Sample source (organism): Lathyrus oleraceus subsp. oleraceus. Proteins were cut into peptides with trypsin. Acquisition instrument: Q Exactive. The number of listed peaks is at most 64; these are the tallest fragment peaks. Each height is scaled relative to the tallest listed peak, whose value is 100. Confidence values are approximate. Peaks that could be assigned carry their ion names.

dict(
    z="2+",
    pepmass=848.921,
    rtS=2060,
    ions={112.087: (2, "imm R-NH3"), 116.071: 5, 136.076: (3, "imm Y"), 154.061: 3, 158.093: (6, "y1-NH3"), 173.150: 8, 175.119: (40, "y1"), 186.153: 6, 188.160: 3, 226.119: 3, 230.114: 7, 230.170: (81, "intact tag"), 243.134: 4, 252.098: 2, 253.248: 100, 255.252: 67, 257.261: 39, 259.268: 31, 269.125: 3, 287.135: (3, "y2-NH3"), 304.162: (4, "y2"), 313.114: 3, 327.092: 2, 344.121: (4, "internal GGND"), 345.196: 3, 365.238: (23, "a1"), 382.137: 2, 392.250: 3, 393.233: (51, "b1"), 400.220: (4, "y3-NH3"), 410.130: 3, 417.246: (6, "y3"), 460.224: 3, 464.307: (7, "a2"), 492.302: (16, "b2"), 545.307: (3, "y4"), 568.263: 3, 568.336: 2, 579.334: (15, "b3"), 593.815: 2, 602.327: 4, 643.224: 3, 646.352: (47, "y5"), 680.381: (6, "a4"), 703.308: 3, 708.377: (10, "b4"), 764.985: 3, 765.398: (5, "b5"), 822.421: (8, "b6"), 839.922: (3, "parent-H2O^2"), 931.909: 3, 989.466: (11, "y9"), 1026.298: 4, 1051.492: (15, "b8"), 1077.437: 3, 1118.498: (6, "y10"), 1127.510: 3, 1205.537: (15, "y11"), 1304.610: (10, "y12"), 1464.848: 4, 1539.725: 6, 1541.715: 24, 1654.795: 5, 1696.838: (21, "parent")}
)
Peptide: [+229.1629]-YVSEGGNDTQLER [0.99]
Modifications: a TMT 6/10/11-plex tag on the N-terminus; Elemental formula: C68[13C]4H114N19[15N]O27; Bond coverage: 11 of 12; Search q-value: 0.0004; Source protein: Tubulin beta chain (KIW84_050429, A0A9D4WJQ0)